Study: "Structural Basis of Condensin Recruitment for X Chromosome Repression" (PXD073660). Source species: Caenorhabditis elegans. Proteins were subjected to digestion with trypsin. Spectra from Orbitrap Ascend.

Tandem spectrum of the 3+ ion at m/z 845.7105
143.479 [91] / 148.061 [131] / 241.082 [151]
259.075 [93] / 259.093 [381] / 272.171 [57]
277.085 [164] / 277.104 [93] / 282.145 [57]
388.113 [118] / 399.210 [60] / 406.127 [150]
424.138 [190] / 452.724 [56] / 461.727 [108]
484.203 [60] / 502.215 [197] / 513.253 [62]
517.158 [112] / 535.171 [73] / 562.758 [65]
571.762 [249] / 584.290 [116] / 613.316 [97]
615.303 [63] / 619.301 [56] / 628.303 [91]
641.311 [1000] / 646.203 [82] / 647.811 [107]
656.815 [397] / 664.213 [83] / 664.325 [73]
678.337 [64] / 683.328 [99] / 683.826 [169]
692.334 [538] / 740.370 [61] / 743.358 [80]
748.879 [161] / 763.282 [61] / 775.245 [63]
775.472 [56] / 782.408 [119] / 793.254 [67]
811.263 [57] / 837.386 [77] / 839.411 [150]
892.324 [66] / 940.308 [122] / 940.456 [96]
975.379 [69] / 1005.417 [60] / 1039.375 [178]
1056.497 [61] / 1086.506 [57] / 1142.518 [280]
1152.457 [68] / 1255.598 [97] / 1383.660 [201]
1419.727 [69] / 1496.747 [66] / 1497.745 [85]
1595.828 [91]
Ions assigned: y1+ +E = 148.061, y2+ +E = 277.104, y3+ +M[+15.9949] = 424.138, y6+ +EEE = 811.263, y7+ +E = 940.308, y8+ +V = 1039.375, y9+ +I = 1152.457, b4+ = 399.210, b6+ +GG = 513.253, b7+ +Q = 641.311, b9+ +PT = 839.411, b10+ +T = 940.456, b12+ +SD = 1142.518, b12++ = 571.762, b13+ +L = 1255.598, b13++ = 628.303, b14++ +G = 656.815, b15+ +A = 1383.660, b15++ = 692.334, b16+ +I = 1496.747, b16++ = 748.879, b21++ = 1056.497, y2-H2O+ = 259.093, y3-H2O+ = 406.127, y4-H2O+ = 535.171, y5-H2O+ = 664.213, y6-H2O+ = 793.254, y8-CH4SO+ = 975.379, b10-H2O++ = 461.727, b12-H2O++ = 562.758, b13-H2O++ = 619.301, b14-H2O++ = 647.811, b15-H2O++ = 683.328, b15-NH3++ = 683.826, a7+ = 613.316, internal-EM[+15.9949]-H2O = 259.075, internal-EM[+15.9949] = 277.085, internal-PTTSD = 502.215, b16+ iso1 = 1497.745
Proposed peptide: [+57.0215]-GRGAGGQPTTSDLGAIVEEEEM[+15.9949]EE (confidence 50%); or anything else (confidence 50%)
Neutral mass: 2534.110 Da